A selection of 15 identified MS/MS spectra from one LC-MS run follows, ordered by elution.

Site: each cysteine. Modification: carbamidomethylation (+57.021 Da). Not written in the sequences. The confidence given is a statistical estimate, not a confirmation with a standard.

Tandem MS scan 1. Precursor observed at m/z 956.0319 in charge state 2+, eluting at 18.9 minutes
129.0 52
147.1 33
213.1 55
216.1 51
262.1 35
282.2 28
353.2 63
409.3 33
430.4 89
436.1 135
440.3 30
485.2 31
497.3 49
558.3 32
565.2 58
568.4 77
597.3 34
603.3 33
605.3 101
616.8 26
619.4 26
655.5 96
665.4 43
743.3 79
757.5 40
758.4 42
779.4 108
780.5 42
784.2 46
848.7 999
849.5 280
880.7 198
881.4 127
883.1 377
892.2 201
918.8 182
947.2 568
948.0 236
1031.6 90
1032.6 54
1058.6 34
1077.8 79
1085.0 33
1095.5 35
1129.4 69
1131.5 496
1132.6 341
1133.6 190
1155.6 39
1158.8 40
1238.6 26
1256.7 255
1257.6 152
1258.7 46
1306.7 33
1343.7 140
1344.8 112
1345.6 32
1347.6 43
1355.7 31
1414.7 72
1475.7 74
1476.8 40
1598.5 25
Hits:
* SKPLAASPKPGALKESSDK, 99%
Intensity explained: 53%; Protein match: Microtubule-associated protein 1B (Map1b, P14873); Residues: 2261-2279
Fragment matches: 848.7: y17(2+), 947.2: precursor-H2O(2+), 883.1: b18(2+), 1256.7: y12, 880.7: b9, 1257.6: y12 iso1, 1343.7: y13, 436.1: y4, 1344.8: y13 iso1, 655.5: b7, 1031.6: y10, 743.3: y15(2+), 568.4: b6, 1475.7: b15, 1414.7: y14, 565.2: y5, 1032.6: y10 iso1, 129.0: y1-H2O, 216.1: b2, 497.3: b5, 1476.8: b15 iso1, 262.1: y2, 409.3: b4-NH3, 147.1: y1, 1238.6: y12-H2O

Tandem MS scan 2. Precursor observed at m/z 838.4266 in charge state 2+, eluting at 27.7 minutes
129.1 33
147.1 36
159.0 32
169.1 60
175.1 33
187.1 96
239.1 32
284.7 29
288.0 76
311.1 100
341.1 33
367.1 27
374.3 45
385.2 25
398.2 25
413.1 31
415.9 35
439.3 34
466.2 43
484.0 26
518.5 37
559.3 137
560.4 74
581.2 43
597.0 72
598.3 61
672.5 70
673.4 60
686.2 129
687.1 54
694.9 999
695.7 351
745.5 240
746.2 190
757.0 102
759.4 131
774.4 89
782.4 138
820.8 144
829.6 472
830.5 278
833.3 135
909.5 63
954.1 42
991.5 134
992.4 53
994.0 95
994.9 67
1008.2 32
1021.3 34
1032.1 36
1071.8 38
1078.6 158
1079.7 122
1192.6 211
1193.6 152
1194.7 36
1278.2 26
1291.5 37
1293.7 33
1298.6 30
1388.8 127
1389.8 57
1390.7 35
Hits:
* GETPVNSTMSIGQARK, 99%
Intensity explained: 57%; Protein match: Guanine nucleotide-binding protein G(I)/G(S)/G(O) subunit gamma-3 (Gng3, P63216); Residues: 3-18
Fragment matches: 694.9: y13(2+), 829.6: precursor-H2O(2+), 745.5: y14(2+), 1192.6: y11, 1078.6: y10, 1193.6: y11 iso1, 559.3: y5, 991.5: y9, 759.4: y7, 1388.8: y13, 1079.7: y10 iso1, 187.1: b2, 288.0: b3, 597.0: y11(2+), 672.5: y6, 598.3: b6, 169.1: b2-H2O, 1389.8: y13 iso1, 992.4: y9 iso1, 374.3: y3, 581.2: b6-NH3, 466.2: b5-H2O, 147.1: y1, 129.1: y1-H2O, 159.0: a2, 367.1: b4-H2O, 385.2: b4

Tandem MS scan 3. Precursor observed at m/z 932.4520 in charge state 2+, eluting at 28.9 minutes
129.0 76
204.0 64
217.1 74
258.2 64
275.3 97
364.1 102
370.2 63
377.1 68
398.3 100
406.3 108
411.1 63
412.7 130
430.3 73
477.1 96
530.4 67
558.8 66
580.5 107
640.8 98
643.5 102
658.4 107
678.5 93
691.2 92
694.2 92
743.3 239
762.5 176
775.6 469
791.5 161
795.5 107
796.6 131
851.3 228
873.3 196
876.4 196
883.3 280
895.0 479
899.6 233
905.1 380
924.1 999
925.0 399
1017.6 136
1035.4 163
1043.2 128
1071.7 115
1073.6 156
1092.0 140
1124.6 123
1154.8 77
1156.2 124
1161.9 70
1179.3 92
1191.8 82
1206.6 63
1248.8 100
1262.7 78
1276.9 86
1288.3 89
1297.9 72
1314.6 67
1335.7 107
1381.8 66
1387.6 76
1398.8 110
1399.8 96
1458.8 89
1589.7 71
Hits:
* QLRDKEEEMEVAMQK, 98%
Intensity explained: 15%; Protein match: Serine/threonine-protein kinase MRCK beta (Cdc42bpb, Q7TT50); Residues: 597-611
Fragment matches: 899.6: b7, 406.3: y3, 580.5: b9(2+), 795.5: b13(2+), 398.3: b3, 275.3: y2, 477.1: y4, 1458.8: b12, 1387.6: b11, 129.0: y1-H2O, 1589.7: b13, 258.2: y2-NH3, 1206.6: y10-NH3, 370.2: a3

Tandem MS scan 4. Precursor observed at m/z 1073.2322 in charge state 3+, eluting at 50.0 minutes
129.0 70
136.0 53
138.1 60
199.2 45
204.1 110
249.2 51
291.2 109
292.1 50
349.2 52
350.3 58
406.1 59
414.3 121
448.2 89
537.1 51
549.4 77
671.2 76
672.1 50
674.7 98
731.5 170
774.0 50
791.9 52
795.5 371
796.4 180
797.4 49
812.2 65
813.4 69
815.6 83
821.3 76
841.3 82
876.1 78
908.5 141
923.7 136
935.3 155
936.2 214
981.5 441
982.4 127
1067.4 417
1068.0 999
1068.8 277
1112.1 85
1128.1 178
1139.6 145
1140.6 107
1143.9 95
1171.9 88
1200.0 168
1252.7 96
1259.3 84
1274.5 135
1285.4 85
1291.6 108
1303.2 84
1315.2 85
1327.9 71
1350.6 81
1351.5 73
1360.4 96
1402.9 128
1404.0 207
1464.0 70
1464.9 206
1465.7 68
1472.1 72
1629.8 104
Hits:
* YLHSLNIVHRDIKPENLLVYEHQDGSK, 90%
Intensity explained: 33%; Protein match: Serine/threonine-protein kinase DCLK1 (Dclk1, Q9JLM8); Residues: 517-543
Fragment matches: 981.5: y25(3+), 1067.4: precursor-H2O(3+), 795.5: b13(2+), 1128.1: b19(2+), 731.5: b12(2+), 1139.6: y19(2+), 908.5: b15(2+), 1274.5: b21(2+), 1402.9: y24(2+) or y12, 414.3: b3, 291.2: y3, 671.2: y6, 129.0: y1-H2O, 813.4: a7, 406.1: y4, 249.2: a2

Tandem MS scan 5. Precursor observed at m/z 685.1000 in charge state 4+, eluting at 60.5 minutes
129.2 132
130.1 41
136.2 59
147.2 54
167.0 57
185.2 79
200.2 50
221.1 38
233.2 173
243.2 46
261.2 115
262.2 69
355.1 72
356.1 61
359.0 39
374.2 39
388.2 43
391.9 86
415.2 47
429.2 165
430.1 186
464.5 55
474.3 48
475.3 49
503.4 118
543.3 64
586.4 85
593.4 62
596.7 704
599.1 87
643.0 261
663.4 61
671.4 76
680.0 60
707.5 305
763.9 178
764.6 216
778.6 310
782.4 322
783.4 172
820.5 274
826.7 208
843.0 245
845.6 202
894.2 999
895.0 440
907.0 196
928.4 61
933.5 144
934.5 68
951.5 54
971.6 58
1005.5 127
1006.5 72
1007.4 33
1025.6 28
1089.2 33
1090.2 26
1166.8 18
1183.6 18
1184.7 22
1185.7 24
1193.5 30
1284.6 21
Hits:
* EMATKYNIPYIETSAKDPPLNVDK, 99%
Intensity explained: 56%; Protein match: Ras-related protein M-Ras (Mras, O08989); Residues: 143-166
Fragment matches: 894.2: y16(2+), 596.7: y16(3+), 782.4: y7, 707.5: y13(2+), 643.0: y12(2+), 826.7: y22(3+), 845.6: y15(2+), 763.9: y14(2+), 233.2: a2, 783.4: y7 iso1, 429.2: y12(3+), 933.5: b8-H2O, 129.2: y1-H2O, 261.2: b2, 391.9: y7(2+), 543.3: b5-H2O, 136.2: immonium Y, 147.2: y1, 951.5: b8, 475.3: y4, 415.2: b4-H2O, 243.2: b2-H2O, 1089.2: y19(2+), 1193.5: b10-H2O, 1025.6: y9, 1284.6: y12, 1183.6: y11

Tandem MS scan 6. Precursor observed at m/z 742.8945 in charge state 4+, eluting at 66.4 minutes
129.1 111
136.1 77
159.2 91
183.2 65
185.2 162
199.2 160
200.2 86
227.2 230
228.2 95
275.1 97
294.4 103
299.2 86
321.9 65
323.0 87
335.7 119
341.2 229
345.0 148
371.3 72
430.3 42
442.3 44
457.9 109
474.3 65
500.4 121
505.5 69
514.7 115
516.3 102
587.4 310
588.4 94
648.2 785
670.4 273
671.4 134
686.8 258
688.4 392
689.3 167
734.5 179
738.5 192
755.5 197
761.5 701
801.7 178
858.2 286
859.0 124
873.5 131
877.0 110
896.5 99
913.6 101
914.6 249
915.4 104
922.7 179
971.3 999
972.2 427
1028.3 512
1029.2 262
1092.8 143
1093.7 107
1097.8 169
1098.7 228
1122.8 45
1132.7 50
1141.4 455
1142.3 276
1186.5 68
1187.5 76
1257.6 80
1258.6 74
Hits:
* HHLGAATPENPEIELLRLELAEMKEK, 90%
Intensity explained: 53%; Protein match: c-Myc-binding protein (Mycbp, Q9EQS3); Residues: 50-75
Fragment matches: 971.3: y16(2+), 761.5: y19(3+), 1028.3: y17(2+), 1141.4: y19(2+), 688.4: b7, 587.4: b6, 858.2: y14(2+), 670.4: b7-H2O, 914.6: b9, 738.5: precursor-H2O(4+), 922.7: y15(2+), 801.7: y13(2+), 689.3: b7 iso1, 345.0: b7(2+), 1092.8: y18(2+), 671.4: b7-H2O iso1, 129.1: y1-H2O or b2-H2O(2+), 457.9: b9(2+), 915.4: b9 iso1, 294.4: b6(2+), 516.3: b5, 913.6: y15-H2O(2+), 896.5: b9-H2O, 275.1: b2, 588.4: b6 iso1, 371.3: b3-NH3

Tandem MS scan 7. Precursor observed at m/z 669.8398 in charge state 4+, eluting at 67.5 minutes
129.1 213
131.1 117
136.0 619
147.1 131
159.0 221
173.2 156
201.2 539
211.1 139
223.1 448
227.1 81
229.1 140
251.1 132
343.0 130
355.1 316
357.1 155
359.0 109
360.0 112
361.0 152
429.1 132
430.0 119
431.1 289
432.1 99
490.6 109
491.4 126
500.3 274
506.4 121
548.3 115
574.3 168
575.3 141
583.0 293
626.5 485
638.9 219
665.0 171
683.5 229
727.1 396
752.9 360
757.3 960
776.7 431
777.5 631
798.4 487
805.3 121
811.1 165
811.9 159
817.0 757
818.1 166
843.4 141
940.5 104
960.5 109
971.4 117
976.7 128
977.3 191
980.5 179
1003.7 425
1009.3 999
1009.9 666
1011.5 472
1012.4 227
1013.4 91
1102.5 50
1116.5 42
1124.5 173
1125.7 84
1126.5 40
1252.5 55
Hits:
* DLSGIHTTDAITSLSALHQSQPMPR, 90%
Intensity explained: 38%; Protein match: Protein piccolo (Pclo, Q9QYX7); Residues: 3046-3070
Fragment matches: 757.3: b15(2+), 817.0: y23(3+), 201.2: a2, 626.5: y11(2+), 1011.5: b10, 776.7: y14(2+), 355.1: b4-H2O, 583.0: y10(2+), 500.3: y4, 1012.4: b10 iso1, 977.3: y18(2+), 980.5: y8, 1124.5: b11, 843.4: y7, 229.1: b2, 211.1: b2-H2O, 506.4: b10(2+), 940.5: b9, 1125.7: b11 iso1

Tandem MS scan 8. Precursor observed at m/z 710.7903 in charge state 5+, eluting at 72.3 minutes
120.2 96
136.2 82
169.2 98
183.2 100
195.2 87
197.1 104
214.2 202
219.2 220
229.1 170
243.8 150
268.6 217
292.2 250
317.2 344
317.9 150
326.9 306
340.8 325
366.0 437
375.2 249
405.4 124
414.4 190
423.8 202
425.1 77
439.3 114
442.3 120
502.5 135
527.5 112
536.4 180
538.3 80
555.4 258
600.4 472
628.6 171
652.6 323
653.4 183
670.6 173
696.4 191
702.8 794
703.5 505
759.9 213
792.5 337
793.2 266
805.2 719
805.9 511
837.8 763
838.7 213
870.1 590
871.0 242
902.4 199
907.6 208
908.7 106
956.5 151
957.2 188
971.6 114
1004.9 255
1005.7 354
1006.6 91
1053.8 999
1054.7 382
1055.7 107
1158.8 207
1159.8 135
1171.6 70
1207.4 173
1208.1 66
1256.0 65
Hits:
* VNPMIPPPPPPPPLPPPQHITGPKPLQDPEVQK, 90%
Intensity explained: 45%; Protein match: Rho guanine nucleotide exchange factor 11 (Arhgef11, Q68FM7); Residues: 144-176
Fragment matches: 1053.8: y9 or y19(2+), 702.8: y19(3+), 837.8: y23(3+), 805.2: y22(3+), 870.1: y24(3+), 600.4: y5, 652.6: b6, 326.9: b6(2+), 555.4: b5, 1158.8: y21(2+), 214.2: b2, 902.4: y25(3+), 653.4: b6 iso1, 1207.4: y22(2+), 670.6: y18(3+), 956.5: y8, 442.3: b4, 527.5: y9(2+) or a5, 197.1: b2-NH3, 538.3: b5-NH3, 1256.0: y23(2+)

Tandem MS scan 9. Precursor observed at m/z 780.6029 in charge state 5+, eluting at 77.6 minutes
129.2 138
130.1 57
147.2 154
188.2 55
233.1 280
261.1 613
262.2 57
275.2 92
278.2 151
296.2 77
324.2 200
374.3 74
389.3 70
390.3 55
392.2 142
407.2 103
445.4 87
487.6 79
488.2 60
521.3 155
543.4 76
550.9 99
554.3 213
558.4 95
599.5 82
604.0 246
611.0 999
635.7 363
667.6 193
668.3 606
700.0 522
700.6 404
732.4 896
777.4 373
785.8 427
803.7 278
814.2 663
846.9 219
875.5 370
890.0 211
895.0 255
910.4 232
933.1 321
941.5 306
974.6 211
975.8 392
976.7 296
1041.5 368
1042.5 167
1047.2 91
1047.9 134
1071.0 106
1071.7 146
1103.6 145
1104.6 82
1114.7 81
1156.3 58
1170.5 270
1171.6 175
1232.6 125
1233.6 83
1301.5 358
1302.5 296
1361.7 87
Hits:
* HWSDMLANPRRPIAQWHTLQVEEEVDAMLAVKK, 98%
Intensity explained: 30%; Protein match: Synaptotagmin-1 (Syt1, P46096); Residues: 389-421
Fragment matches: 700.0: b17(3+), 975.8: b24(3+), 777.4: precursor-H2O(5+), 875.5: y8, 933.1: b23(3+), 846.9: b21(3+), 974.6: y9, 890.0: b22(3+), 324.2: b2, 147.2: y1, 1103.6: y10, 129.2: y1-H2O, 1232.6: y11, 1071.0: b27(3+), 558.4: y5, 275.2: y2, 1047.2: b26(3+), 1361.7: y12, 445.4: y4, 1233.6: y11 iso1, 1104.6: y10 iso1, 1114.7: b28(3+), 487.6: y9(2+), 296.2: a2, 374.3: y3, 1156.3: b19(2+)

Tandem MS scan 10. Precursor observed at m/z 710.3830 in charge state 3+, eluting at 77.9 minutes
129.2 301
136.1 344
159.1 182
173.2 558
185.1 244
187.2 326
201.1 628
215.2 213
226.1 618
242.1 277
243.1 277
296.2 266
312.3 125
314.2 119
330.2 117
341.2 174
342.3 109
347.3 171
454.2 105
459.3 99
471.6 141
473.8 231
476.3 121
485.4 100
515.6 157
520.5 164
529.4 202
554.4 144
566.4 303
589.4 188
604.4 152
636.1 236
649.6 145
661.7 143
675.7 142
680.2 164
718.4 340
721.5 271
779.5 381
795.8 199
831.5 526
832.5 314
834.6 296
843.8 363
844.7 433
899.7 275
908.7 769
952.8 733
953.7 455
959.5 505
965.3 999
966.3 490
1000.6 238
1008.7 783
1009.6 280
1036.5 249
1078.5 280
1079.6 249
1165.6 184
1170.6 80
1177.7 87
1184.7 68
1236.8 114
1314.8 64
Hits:
* LSLEEDKNQLQLELESLK, 99%
Intensity explained: 48%; Protein match: Family with sequence similarity 184, member A (Fam184a, E9PW83); Residues: 524-541
Fragment matches: 965.3: y16(2+), 1008.7: y17(2+), 908.7: y15(2+), 201.1: b2, 173.2: a2, 831.5: y7, 959.5: y8, 779.5: y13(2+), 843.8: y14(2+), 718.4: y6, 832.5: y7 iso1, 129.2: y1-H2O, 242.1: y2-H2O, 243.1: y2-NH3, 899.7: y15-H2O(2+), 296.2: b3-H2O, 529.4: b9(2+), 589.4: y5, 347.3: y3, 476.3: y4, 314.2: b3, 330.2: y3-NH3, 459.3: y4-NH3, 1170.6: b10, 1314.8: y11

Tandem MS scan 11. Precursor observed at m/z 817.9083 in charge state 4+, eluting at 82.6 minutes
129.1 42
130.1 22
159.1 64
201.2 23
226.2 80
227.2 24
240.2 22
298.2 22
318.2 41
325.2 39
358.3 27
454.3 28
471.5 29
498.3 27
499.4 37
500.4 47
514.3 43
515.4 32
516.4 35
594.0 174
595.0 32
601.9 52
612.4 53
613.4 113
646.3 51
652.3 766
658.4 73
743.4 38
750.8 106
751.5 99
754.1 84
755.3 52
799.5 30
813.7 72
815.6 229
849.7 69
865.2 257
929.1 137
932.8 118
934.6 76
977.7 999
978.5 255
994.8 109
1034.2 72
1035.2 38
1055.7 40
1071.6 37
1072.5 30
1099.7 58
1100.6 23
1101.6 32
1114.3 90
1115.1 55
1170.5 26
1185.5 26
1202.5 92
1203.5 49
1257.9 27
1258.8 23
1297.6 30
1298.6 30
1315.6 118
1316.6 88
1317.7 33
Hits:
* EKLGDQDVWMLPQVEWQPGETLRGTAER, 90%
Intensity explained: 63%; Protein match: Large ribosomal subunit protein mL46 (Mrpl46, Q9EQI8); Residues: 161-188
Fragment matches: 977.7: y17(2+), 652.3: y17(3+), 865.2: y15(2+), 978.5: b16(2+), 815.6: y14(2+), 594.0: y11(2+), 929.1: y16(2+), 1315.6: b11, 750.8: y13(2+), 1202.5: b10, 1316.6: b11 iso1, 1034.2: y18(2+), 159.1: immonium W, 1099.7: y19(2+), 601.9: b10(2+), 1203.5: b10 iso1, 358.3: y3-NH3, 1185.5: b10-NH3, 240.2: b2-H2O

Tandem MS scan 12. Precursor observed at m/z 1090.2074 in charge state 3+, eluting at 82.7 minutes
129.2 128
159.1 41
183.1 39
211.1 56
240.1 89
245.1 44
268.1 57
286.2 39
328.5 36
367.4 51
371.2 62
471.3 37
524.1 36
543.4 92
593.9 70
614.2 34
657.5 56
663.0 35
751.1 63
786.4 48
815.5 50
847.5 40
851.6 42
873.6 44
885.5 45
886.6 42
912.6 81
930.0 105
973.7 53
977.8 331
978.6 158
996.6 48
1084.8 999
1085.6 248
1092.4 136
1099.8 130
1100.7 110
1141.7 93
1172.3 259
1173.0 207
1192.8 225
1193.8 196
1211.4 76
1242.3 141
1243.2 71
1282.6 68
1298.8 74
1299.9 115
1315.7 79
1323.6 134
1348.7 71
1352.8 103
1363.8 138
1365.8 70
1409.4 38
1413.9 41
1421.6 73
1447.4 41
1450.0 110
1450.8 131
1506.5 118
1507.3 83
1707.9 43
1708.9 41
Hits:
* EKLGDQDVWMLPQVEWQPGETLRGTAER, 99%
Intensity explained: 29%; Protein match: Large ribosomal subunit protein mL46 (Mrpl46, Q9EQI8); Residues: 161-188
Fragment matches: 977.8: y17(2+), 1192.8: y20(2+), 1242.3: y21(2+), 1363.8: y23(2+), 1099.8: y19(2+), 1506.5: y26(2+), 1299.9: y22(2+), 1450.0: y25(2+), 543.4: b5, 240.1: b2-H2O, 1315.7: b11, 593.9: y11(2+), 751.1: y13(2+), 371.2: b3, 815.5: y14(2+), 786.4: b7, 159.1: immonium W, 286.2: y2-H2O

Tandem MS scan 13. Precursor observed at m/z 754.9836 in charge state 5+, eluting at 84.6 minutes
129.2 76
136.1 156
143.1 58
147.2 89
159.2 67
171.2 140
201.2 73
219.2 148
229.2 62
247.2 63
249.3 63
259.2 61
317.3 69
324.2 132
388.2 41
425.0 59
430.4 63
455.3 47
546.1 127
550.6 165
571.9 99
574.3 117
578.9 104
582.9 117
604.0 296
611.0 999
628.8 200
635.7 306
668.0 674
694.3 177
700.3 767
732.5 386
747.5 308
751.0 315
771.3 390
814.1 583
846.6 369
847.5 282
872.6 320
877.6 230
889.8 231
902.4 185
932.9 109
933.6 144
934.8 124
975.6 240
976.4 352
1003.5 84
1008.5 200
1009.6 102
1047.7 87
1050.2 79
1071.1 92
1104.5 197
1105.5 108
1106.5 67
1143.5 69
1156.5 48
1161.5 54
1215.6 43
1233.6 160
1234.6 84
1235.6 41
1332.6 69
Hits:
* HWSDMLANPRRPIAQWHTLQVEEEVDAMLAVK, 90%
Intensity explained: 27%; Protein match: Synaptotagmin-1 (Syt1, P46096); Residues: 389-420
Fragment matches: 814.1: b20(3+), 846.6: y8, 747.5: y7, 975.6: y9, 889.8: b22(3+), 1104.5: y10, 1233.6: y11, 324.2: b2, 932.9: b23(3+), 1105.5: y10 iso1, 1071.1: b27(3+), 147.2: y1, 1234.6: y11 iso1, 129.2: y1-H2O, 1332.6: y12, 317.3: y3, 430.4: y4, 229.2: y2-NH3, 1156.5: b19(2+), 1215.6: y11-H2O

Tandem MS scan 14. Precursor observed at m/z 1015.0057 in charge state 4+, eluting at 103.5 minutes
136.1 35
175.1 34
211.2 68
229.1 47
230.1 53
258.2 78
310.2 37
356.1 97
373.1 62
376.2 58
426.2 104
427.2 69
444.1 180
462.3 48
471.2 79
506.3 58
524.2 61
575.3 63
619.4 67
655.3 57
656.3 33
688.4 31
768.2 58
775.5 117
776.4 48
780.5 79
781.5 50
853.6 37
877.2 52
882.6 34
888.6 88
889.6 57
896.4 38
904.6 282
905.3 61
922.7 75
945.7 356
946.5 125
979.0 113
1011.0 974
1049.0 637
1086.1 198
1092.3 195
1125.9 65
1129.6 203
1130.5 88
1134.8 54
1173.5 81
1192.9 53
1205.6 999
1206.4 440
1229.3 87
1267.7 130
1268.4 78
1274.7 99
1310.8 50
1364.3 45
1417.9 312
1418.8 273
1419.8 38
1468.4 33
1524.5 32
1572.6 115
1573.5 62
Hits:
* QEDAPMIEPLVPEETKQSSGEKLMDGSEILSLLESAR, 99%
Intensity explained: 53%; Protein match: Band 4.1-like protein 3 (Epb41l3, Q9WV92); Residues: 609-645
Fragment matches: 1205.6: y33(3+) or b11-H2O, 1049.0: y29(3+), 945.7: y26(3+), 1417.9: y26(2+), 904.6: b16(2+), 1129.6: y31(3+), 444.1: b4, 1267.7: y35(3+), 775.5: y7, 1572.6: y29(2+), 426.2: b4-H2O, 1274.7: y12, 356.1: b3-NH3, 888.6: y8, 1229.3: y34(3+), 258.2: b2, 575.3: y5, 373.1: b3, 524.2: b5-NH3, 889.6: y8 iso1, 655.3: b6-NH3, 230.1: a2, 462.3: y4, 776.4: y7 iso1, 229.1: y2-NH3, 896.4: b8-H2O, 175.1: y1, 688.4: y6

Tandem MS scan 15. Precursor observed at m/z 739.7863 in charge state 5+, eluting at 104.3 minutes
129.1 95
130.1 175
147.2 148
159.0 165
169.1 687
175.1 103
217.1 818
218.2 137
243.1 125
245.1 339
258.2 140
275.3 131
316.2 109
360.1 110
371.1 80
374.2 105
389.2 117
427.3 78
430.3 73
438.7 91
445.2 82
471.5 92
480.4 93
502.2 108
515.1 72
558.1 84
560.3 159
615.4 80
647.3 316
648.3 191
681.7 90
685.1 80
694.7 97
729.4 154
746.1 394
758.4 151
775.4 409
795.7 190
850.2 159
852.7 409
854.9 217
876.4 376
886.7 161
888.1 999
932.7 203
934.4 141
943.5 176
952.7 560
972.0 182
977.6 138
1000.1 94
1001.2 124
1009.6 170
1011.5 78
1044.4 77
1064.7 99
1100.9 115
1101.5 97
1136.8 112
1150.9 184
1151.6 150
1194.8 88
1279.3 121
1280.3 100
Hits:
* LMDGSEILSLLESARKPTEFIGGVSSTTQSWVQK, 90%
Intensity explained: 41%; Protein match: Band 4.1-like protein 3 (Epb41l3, Q9WV92); Residues: 631-664
Fragment matches: 217.1: a2, 775.4: y6, 746.1: y20(3+), 876.4: y7, 245.1: b2, 647.3: y5, 972.0: b18(2+), 130.1: y1-NH3, 159.0: immonium W, 560.3: y4, 1151.6: y10, 147.2: y1, 258.2: y2-NH3, 977.6: y8, 275.3: y2, 389.2: a4, 360.1: b3, 374.2: y3, 1064.7: y9 or y29(3+), 129.1: y1-H2O, 438.7: y7(2+), 1194.8: b22(2+) or y33(3+), 615.4: b6-H2O, 430.3: b8(2+)

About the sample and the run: This one is from Mus musculus. The study maps proteins that bind the glutamate receptor delta-1 (GluD1) at developing synapses, to explain how it organises inhibitory synapses. GluD1 was immunoprecipitated from synaptic membrane fractions of postnatal day 15 mouse brains in three independent replicates, each compared with a control pull-down using total rabbit IgG. The sample: strain: Swiss; material: brain synaptic membrane fraction; time: postnatal day 15; extract: immunoprecipitation, on-bead tryptic digest. The digest was prepared with trypsin. Spectra were acquired by HCD fragmentation; the instrument was Orbitrap Fusion Lumos. Expect fragment mass errors of up to 0.5 m/z.